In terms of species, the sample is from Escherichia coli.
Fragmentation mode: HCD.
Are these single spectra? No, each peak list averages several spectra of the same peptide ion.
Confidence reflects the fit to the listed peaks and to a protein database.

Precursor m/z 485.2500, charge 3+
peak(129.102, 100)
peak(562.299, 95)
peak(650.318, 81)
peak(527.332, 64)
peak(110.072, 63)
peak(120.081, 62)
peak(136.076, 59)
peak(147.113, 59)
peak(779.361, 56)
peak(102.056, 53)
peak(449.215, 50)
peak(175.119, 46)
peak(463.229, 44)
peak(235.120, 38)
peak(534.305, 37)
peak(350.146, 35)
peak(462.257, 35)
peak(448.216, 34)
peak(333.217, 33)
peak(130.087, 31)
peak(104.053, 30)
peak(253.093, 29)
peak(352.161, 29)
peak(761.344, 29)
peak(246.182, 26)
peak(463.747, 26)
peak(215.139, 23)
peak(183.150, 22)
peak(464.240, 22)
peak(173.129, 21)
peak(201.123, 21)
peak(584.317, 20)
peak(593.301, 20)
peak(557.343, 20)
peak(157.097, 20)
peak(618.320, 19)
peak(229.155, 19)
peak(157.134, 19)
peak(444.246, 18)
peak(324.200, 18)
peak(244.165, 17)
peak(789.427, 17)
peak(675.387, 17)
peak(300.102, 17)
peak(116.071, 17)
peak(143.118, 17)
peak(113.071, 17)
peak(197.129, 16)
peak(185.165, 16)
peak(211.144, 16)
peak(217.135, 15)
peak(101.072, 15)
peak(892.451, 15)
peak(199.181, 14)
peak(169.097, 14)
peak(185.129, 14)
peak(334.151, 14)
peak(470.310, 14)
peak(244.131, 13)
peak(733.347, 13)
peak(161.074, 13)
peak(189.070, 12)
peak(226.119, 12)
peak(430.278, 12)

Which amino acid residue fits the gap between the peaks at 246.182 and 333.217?
The interval measures 87.035 and matches serine (S), residue mass 87.032.

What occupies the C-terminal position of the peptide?
Lysine (K).

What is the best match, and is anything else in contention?
IPHDVIEGMESVK (prob. 0.99)

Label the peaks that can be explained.
147.113  y1
246.182  y2
333.217  y3
462.257  y4
593.301  y5
650.318  y6
779.361  y7
892.451  y8
211.144  b2
463.229  b4
562.299  b5
675.387  b6
129.102  y1-H2O
130.087  y1-NH3
229.155  y2-NH3
444.246  y4-H2O
761.344  y7-H2O
183.150  a2
534.305  a5
350.146  int. PHD
352.161  int. HDV
449.215  int. PHDV
102.056  imm(E)
104.053  imm(M)
110.072  imm(H)
464.240  b4 M+1

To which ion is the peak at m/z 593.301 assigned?
The peak at m/z 593.301 comes from y5, that is, the last 5 residues (MESVK), charge 1+.

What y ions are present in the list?
y1, y2, y3, y4, y5, y6, y7 and y8.

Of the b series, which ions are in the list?
b2, b4, b5 and b6.